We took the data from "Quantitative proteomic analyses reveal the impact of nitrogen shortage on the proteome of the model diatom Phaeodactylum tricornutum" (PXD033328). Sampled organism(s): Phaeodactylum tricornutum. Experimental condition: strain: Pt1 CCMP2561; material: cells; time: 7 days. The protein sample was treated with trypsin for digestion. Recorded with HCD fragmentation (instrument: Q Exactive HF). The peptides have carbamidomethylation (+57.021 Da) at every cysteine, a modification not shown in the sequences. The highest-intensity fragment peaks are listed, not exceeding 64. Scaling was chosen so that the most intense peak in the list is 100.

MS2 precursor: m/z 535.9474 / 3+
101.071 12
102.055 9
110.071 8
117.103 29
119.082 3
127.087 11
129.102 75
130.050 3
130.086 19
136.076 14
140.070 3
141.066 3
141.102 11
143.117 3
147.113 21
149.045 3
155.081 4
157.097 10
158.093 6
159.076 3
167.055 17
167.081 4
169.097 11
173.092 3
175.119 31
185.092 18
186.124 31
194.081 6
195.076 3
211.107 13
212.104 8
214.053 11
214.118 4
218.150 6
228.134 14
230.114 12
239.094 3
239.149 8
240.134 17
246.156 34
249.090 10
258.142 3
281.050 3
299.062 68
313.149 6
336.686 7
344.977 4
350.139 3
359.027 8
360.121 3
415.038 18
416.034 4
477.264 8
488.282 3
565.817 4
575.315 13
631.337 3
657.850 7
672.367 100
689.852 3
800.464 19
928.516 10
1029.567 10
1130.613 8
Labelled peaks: y1 +R (175.119), y2 +A (246.156), y4 +LE (488.282), y5 +S (575.315), y6 +P (672.367), y6²⁺ (336.686), y7 +K (800.464), y8 +Q (928.516), y9 +T (1029.567), y10 +T (1130.613), y10²⁺ (565.817), y12²⁺ +TM(+15.99) (689.852), b2 +VQ (228.134), y1-NH3 (158.093), y12-CH4SO²⁺ (657.850), b2-NH3 (211.107), TM(+15.99)T internal (350.139), imm. Q (101.071), imm. E (102.055)
Leading candidate: VQTM(+15.99)TTQKPSLEAR
Probability: 0.99
Other contenders: none
Mods: oxidation on M4
Chemical formula: C66H116N20O24S
Calculated monoisotopic mass: 1604.8192 Da
Precursor mass error: +0.7 ppm
Intensity explained: 37%
From protein: Uncharacterized protein (PTTT1_LOCUS32942, A0A8J9T9E1)
Location: 149-162
Taxon: Phaeodactylum tricornutum
Precursor neutral mass: 1604.820 Da